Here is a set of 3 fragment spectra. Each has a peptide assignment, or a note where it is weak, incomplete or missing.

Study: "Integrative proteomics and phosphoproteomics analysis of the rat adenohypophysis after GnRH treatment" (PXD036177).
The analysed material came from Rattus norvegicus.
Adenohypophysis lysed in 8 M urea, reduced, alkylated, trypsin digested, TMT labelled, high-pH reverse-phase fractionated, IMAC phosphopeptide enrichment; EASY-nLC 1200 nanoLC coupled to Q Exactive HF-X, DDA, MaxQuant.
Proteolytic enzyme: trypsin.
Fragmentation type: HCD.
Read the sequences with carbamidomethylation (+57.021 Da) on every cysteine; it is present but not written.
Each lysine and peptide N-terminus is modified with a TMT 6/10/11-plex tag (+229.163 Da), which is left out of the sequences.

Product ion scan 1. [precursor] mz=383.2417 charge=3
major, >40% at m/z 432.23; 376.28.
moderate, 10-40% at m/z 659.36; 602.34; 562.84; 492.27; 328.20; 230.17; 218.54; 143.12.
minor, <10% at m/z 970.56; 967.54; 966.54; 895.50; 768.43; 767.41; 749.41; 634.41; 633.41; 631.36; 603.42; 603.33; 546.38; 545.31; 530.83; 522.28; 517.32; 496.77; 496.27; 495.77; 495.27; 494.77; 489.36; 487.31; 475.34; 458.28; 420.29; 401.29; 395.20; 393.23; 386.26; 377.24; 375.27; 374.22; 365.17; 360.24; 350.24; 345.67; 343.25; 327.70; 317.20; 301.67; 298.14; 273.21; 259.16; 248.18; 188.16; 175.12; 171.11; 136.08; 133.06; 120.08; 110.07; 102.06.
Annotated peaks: y1 +K 376.28 | y2 +I 489.36 | y3 +G 546.38 | b1 +S 317.20 | b2 +D 432.23 | b3 +L 545.31 | b4 +G 602.34 | b5 +G 659.36 | a3 517.32 | a5 631.36 | prec-H2O 3+ 377.24 | int(LG-CO) 143.12 | int(LG) 171.11 | cleaved tag 230.17
Ranking:
1) SDLGGIK | 98%
Molecular formula: C45[13C]8H92N10[15N]2O15; Share of listed intensity explained: 56%

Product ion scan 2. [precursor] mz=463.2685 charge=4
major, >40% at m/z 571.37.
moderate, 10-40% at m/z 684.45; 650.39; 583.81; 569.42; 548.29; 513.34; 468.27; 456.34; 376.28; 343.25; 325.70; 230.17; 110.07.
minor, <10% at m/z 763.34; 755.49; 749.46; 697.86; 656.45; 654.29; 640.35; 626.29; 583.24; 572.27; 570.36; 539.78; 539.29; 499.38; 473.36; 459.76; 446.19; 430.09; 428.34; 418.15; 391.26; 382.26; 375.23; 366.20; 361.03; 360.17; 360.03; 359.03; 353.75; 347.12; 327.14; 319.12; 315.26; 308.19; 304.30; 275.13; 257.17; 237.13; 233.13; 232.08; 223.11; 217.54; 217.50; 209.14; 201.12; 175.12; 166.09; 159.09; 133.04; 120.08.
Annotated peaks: y1 +K 376.28 | y2 +H 513.34 | y2 2+ 257.17 | y3 +H 650.39 | y3 2+ 325.70 | y4 +V 749.46 | y4 2+ 375.23 | y5 2+ +W 468.27 | y6 2+ +C 548.29 | y7 2+ +A 583.81 | y8 2+ +I 640.35 | y9 2+ +D 697.86 | b1 +L 343.25 | b2 +L 456.34 | b3 +D 571.37 | b4 +I 684.45 | b5 +A 755.49 | y5-NH3 2+ 459.76 | a1 315.26 | a2 428.34 | a4 656.45 | int(VH-CO) 209.14 | int(AC) 232.08 | int(VH) 237.13 | int(HH) 275.13 | int(CW-CO) 319.12 | int(CW) 347.12 | int(ACW) 418.15 | int(CWV) 446.19 | immonium H 110.07 | immonium C(cam) 133.04 | immonium W 159.09 | cleaved tag 230.17
Ranking:
1) LLDIACWVHHK | 99%
Molecular formula: C80[13C]8H138N20[15N]2O19S; Share of listed intensity explained: 82%

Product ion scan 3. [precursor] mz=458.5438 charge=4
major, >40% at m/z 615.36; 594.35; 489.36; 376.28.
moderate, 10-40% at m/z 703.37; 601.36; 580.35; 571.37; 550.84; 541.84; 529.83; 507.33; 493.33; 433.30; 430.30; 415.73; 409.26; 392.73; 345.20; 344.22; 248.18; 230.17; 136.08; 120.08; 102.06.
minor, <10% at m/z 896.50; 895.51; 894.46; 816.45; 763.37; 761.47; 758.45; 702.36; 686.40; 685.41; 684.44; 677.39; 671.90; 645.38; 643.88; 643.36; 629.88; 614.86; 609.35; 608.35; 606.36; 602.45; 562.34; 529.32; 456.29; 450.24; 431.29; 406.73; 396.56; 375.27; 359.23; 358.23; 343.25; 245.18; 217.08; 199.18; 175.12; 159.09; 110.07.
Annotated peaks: y1 +K 376.28 | y2 +L 489.36 | y2 2+ 245.18 | y3 +L 602.45 | b3 2+ +TKE 409.26 | b5 2+ +PV 507.33 | b6 2+ +S 550.84 | b7 2+ +E 615.36 | b8 2+ +L 671.90 | b6-H2O 2+ 541.84 | b7-H2O 2+ 606.36 | immonium E 102.06 | cleaved tag 230.17
Ranking:
1) TKEPVSELLK | 65%
2) IAKAEEELIK | 35%
The fragments do not clearly separate these candidates.